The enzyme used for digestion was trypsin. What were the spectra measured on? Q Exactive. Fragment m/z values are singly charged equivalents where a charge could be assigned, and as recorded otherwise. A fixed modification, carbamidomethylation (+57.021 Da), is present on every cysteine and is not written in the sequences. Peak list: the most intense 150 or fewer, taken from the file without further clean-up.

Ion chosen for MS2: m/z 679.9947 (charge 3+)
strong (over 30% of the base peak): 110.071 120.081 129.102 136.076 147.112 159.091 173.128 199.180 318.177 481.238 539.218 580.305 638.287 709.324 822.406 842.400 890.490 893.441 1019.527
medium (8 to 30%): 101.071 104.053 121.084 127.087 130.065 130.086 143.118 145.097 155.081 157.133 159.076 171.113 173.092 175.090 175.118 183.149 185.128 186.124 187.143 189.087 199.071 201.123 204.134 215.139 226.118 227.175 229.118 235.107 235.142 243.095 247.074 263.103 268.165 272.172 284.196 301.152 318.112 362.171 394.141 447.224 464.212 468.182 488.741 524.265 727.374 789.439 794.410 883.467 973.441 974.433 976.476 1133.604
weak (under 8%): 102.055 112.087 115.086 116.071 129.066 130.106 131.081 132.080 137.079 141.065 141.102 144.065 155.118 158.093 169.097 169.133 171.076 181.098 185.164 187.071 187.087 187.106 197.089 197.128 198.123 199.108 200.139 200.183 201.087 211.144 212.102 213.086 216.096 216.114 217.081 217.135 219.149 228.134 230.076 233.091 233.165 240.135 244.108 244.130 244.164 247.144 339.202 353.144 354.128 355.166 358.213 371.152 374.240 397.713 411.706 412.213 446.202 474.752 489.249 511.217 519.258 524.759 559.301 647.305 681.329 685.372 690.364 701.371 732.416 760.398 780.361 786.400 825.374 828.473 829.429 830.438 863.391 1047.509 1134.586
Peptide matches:
* DTGGHAVALATAMDFVYNGK [high, 99%]
Chemical formula: C89H136N24O29S; Error: -0.1 ppm; Explained intensity: 61%; Order not fixed by the main ion series: D1-T2, G3-H5, T11-A12
Peak identities:
| m/z | ion |
|---|---|
| 147.112 | y1 +K |
| 204.134 | y2 +G |
| 318.177 | y3 +N |
| 481.238 | y4 +Y |
| 580.305 | y5 +V |
| 727.374 | y6 +F |
| 842.400 | y7 +D |
| 973.441 | y8 +M |
| 217.081 | b2 +DT |
| 468.182 | b5 +GGH |
| 539.218 | b6 +A |
| 638.287 | b7 +V |
| 709.324 | b8 +A |
| 355.166 | b8++ |
| 822.406 | b9 +L |
| 411.706 | b9++ |
| 893.441 | b10 +A |
| 447.224 | b10++ |
| 129.102 | y1-H2O |
| 130.086 | y1-NH3 |
| 186.124 | y2-H2O |
| 187.106 | y2-NH3 |
| 301.152 | y3-NH3 |
| 464.212 | y4-NH3 |
| 825.374 | y7-NH3 |
| 199.071 | b2-H2O |
| 976.476 | b11-H2O |
| 488.741 | b11-H2O++ |
| 1047.509 | b12-H2O |
| 524.265 | b12-H2O++ |
| 189.087 | a2 |
| 681.329 | a8 |
| 794.410 | a9 |
| 131.081 | int TG-CO |
| 141.065 | int TG-H2O |
| 143.118 | int AV-CO |
| 145.097 | int AT-CO |
| 155.081 | int AT-H2O |
| 157.133 | int AL-CO |
| 159.076 | int TG |
| 171.113 | int AV |
| 173.092 | int AT |
| 185.128 | int AL |
| 216.096 | int TGG |
| 219.149 | int FV-CO |
| 226.118 | int ATA-H2O |
| 235.107 | int DF-CO |
| 244.130 | int ATA |
| 247.074 | int MD |
| 247.144 | int FV |
| 263.103 | int DF |
| 284.196 | int VAL |
| 318.112 | int AMD |
| 362.171 | int DFV |
| 394.141 | int MDF |
| 104.053 | M immonium |
| 110.071 | H immonium |
| 120.081 | F immonium |
| 136.076 | Y immonium |
| 121.084 | F immonium isotope |
| 130.106 | y1-H2O isotope |
| 137.079 | Y immonium isotope |